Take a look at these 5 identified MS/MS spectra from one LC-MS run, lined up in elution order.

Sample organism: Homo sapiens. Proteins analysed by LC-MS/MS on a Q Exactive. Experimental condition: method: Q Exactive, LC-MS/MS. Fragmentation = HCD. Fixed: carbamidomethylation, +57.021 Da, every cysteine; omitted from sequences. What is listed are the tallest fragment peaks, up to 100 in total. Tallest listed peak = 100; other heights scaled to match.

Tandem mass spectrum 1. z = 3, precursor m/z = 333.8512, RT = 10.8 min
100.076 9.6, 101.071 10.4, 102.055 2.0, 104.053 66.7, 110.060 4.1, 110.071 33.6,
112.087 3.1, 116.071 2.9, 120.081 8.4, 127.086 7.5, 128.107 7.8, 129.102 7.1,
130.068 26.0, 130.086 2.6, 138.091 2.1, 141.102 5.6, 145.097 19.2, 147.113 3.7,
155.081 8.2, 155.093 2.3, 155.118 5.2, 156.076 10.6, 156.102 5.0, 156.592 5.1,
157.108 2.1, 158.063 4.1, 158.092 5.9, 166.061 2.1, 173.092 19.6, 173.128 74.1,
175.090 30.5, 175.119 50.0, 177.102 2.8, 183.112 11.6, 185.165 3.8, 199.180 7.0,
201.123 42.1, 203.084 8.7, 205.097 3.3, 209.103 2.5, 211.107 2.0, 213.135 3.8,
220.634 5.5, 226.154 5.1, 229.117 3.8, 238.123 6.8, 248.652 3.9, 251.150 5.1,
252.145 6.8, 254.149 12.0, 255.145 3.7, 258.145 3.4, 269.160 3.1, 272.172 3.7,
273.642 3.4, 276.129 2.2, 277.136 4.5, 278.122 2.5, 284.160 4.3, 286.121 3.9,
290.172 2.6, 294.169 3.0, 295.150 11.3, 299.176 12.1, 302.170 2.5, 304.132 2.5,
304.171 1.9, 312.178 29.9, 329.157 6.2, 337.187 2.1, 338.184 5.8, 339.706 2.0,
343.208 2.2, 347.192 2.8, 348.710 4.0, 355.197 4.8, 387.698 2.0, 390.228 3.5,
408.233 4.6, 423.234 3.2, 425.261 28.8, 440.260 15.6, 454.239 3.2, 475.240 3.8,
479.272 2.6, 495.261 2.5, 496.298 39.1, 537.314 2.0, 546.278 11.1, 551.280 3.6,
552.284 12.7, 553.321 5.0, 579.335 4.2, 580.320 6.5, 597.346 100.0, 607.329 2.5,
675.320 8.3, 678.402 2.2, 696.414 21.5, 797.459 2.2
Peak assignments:
175.119	y1 +R
312.178	y2 +H
156.592	y2++
425.261	y3 +L
213.135	y3++
496.298	y4 +A
248.652	y4++
597.346	y5 +T
299.176	y5++
696.414	y6 +V
348.710	y6++
797.459	y7 +T
203.084	b2 +MA
304.132	b3 +T
157.108	y1-H2O
158.092	y1-NH3
294.169	y2-H2O
295.150	y2-NH3
408.233	y3-NH3
479.272	y4-NH3
579.335	y5-H2O
580.320	y5-NH3
290.172	y5-H2O++
678.402	y6-H2O
339.706	y6-H2O++
390.228	y7-H2O++
286.121	b3-H2O
175.090	a2
145.097	internal AT-CO
155.081	internal AT-H2O
173.092	internal AT
173.128	internal TV-CO
183.112	internal TV-H2O
201.123	internal TV
251.150	internal LH
284.160	internal TVT-H2O
302.170	internal TVT
423.234	internal TALH
104.053	M immonium
110.071	H immonium
112.087	R-NH3 immonium
Sequence: MATVTALHR - 0.99
Theoretical neutral mass: 998.5331 Da
Precursor error: -1.4 ppm
Observed mass: 998.532 Da

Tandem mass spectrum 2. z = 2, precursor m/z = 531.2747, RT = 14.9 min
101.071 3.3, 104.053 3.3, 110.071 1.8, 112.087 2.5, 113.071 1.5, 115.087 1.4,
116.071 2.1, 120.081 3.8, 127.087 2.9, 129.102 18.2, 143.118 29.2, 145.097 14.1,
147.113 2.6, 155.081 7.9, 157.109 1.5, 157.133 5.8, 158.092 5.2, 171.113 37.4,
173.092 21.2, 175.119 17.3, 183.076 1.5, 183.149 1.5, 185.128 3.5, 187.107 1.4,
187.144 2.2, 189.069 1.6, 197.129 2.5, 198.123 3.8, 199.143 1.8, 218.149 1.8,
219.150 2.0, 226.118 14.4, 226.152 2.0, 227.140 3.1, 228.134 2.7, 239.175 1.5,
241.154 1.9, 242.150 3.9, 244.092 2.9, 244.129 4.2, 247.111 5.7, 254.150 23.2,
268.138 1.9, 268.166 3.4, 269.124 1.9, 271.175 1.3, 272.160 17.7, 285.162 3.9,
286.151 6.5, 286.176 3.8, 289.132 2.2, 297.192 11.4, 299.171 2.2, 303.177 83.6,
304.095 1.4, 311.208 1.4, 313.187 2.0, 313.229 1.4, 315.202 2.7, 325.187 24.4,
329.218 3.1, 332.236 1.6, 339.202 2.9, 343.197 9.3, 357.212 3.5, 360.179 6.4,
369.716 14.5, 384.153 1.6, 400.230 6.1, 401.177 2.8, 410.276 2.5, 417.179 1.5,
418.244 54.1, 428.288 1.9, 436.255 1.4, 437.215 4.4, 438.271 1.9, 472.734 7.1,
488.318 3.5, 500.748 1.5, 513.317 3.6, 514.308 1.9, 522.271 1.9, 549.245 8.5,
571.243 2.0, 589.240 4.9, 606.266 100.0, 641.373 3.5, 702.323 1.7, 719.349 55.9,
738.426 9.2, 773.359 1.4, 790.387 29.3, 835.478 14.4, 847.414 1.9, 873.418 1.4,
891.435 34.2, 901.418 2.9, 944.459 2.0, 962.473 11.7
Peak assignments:
175.119	y1 +R
303.177	y2 +Q
549.245	y4 +MD
606.266	y5 +G
719.349	y6 +I
360.179	y6++
790.387	y7 +A
891.435	y8 +T
962.473	y9 +A
171.113	b2 +VA
272.160	b3 +T
343.197	b4 +A
157.109	y1-H2O
158.092	y1-NH3
286.151	y2-NH3
401.177	y3-NH3
589.240	y5-NH3
702.323	y6-NH3
773.359	y7-NH3
873.418	y8-H2O
437.215	y8-H2O++
944.459	y9-H2O
472.734	y9-H2O++
254.150	b3-H2O
325.187	b4-H2O
438.271	b5-H2O
143.118	a2
315.202	a4
522.271	precursor-H2O++
145.097	internal AT-CO
155.081	internal AT-H2O
157.133	internal AI-CO
173.092	internal AT
185.128	internal AI
189.069	internal GM
226.118	internal ATA-H2O
242.150	internal AIG
244.092	internal DQ
244.129	internal ATA
268.166	internal TAI-H2O
286.176	internal TAI
304.095	internal GMD
357.212	internal ATAI
417.179	internal IGMD
101.071	Q immonium
104.053	M immonium
112.087	R-NH3 immonium
Sequence: VATAIGMDQR - 0.99
Theoretical neutral mass: 1060.5335 Da
Precursor error: +1.2 ppm
Observed mass: 1060.535 Da

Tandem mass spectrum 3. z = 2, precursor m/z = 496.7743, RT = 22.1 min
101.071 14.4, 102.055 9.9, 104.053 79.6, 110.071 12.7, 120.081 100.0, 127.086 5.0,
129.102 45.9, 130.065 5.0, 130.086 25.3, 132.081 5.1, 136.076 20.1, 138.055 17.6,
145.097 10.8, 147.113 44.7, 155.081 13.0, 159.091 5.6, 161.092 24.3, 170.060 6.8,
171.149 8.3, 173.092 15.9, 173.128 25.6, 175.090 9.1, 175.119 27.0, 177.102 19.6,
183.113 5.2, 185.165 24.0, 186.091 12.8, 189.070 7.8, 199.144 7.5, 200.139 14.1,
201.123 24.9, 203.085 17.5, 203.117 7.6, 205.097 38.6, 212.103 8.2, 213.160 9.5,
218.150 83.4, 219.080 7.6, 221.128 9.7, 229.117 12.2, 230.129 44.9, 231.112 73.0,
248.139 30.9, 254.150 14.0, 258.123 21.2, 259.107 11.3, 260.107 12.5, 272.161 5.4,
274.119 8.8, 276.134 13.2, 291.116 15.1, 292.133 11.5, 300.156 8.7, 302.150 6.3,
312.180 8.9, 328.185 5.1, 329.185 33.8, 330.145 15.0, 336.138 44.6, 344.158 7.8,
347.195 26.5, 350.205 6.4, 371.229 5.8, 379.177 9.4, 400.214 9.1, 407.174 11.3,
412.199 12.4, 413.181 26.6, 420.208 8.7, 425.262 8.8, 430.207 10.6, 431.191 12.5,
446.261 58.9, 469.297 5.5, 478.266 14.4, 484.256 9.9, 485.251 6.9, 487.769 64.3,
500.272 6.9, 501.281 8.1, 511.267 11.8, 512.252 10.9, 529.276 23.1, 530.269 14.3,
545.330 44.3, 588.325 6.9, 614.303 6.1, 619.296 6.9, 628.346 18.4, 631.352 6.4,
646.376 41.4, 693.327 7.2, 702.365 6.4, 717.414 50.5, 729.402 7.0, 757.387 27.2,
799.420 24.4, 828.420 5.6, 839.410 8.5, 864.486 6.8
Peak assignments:
147.113	y1 +K
218.150	y2 +A
347.195	y3 +E
446.261	y4 +V
545.330	y5 +V
646.376	y6 +T
717.414	y7 +A
864.486	y8 +F
276.134	b2 +QF
129.102	y1-H2O
130.086	y1-NH3
200.139	y2-H2O
201.123	y2-NH3
329.185	y3-H2O
350.205	y7-H2O++
258.123	b2-H2O
259.107	b2-NH3
330.145	b3-NH3
430.207	b4-H2O
431.191	b4-NH3
529.276	b5-H2O
628.346	b6-H2O
757.387	b7-H2O
828.420	b8-H2O
101.071	a1
248.139	a2
487.769	precursor-H2O++
145.097	internal AT-CO
155.081	internal AT-H2O
171.149	internal VV-CO
173.092	internal AT
199.144	internal VV
229.117	internal VE
254.150	internal ATV-H2O
272.161	internal ATV
300.156	internal VEA
328.185	internal VVE
371.229	internal ATVV
102.055	E immonium
120.081	F immonium
Sequence: QFATVVEAK - 0.99
Theoretical neutral mass: 991.5338 Da
Precursor error: +0.2 ppm
Observed mass: 991.534 Da

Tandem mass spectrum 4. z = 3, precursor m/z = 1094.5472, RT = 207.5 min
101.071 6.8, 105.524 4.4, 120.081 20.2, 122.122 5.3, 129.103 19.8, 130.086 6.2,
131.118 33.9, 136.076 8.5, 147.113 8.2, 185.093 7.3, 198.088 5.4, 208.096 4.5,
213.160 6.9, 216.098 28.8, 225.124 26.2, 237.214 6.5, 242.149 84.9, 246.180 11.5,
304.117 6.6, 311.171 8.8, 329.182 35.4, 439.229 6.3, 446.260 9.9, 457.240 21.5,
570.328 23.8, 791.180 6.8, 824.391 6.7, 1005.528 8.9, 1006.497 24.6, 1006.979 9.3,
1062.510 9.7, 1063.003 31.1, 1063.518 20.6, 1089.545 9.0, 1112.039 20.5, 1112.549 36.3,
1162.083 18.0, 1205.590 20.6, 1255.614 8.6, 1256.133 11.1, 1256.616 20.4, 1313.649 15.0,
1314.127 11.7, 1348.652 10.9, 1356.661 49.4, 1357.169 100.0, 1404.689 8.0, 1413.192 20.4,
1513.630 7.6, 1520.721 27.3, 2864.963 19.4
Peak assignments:
147.113	y1 +K
246.180	y2 +V
446.260	y4 +AE
1005.528	y9
1062.510	y19++
1112.039	y20++ +V
1255.614	y23++ +TSV
1356.661	y25++ +SD
1413.192	y26++ +I
1520.721	y28++ +SQ
242.149	b2 +LQ
329.182	b3 +S
457.240	b4 +Q
570.328	b5 +I
129.103	y1-H2O
130.086	y1-NH3
1404.689	y26-NH3++
225.124	b2-NH3
311.171	b3-H2O
439.229	b4-H2O
198.088	internal QS-H2O
213.160	internal VL
216.098	internal QS
101.071	Q immonium
1112.549	y20++ M+1
1357.169	y25++ M+1
Sequence: LQSQISDTSVVLSMDNSRSLDMDSIIAEVK - 0.90
Theoretical neutral mass: 3280.6167 Da
Precursor error: +0.9 ppm
Observed mass: 3280.620 Da

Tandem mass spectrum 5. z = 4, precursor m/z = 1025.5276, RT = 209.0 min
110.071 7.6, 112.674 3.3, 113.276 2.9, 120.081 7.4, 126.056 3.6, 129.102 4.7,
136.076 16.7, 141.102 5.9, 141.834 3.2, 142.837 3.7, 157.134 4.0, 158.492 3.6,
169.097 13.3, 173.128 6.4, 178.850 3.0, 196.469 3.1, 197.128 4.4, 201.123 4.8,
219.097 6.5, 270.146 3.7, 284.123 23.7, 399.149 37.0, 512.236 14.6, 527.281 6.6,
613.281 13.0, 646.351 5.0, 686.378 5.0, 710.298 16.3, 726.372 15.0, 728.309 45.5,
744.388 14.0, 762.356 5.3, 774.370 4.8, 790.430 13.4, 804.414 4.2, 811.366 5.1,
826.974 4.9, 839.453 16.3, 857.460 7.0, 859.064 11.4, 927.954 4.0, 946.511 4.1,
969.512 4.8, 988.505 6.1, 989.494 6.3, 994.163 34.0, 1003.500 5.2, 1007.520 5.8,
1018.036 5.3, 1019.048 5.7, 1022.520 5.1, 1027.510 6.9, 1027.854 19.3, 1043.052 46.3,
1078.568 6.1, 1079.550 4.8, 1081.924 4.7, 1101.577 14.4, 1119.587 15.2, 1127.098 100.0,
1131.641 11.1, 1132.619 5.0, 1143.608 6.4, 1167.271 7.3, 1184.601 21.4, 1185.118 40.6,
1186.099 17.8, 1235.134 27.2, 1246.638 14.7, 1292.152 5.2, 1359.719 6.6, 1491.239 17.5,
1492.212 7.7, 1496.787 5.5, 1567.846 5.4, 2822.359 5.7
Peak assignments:
219.097	y2 +AE
646.351	y6
1131.641	y11
1496.787	y14 +HLD
1567.846	y15 +A
1043.052	y20++
1078.568	y21++ +A
1127.098	y22++ +P
1184.601	y23++ +D
1235.134	y24++ +T
994.163	y29+++
744.388	b8
857.460	b9 +I
1119.587	b11 +YV
527.281	b6-H2O
726.372	b8-H2O
839.453	b9-H2O
1003.500	b10-NH3
1101.577	b11-H2O
141.102	internal PA-CO
169.097	internal PA
173.128	internal SI-CO
197.128	internal VP
201.123	internal SI
270.146	internal PAT
284.123	internal PAD
399.149	internal PADD
512.236	internal PADDL
613.281	internal PADDLT
110.071	H immonium
120.081	F immonium
136.076	Y immonium
Sequence: GSITSVQAIYVPADDLTDPAPATTFAHLDATTVLSRAIAE - 0.90
Theoretical neutral mass: 4098.0797 Da
Precursor error: +0.4 ppm
Observed mass: 4098.081 Da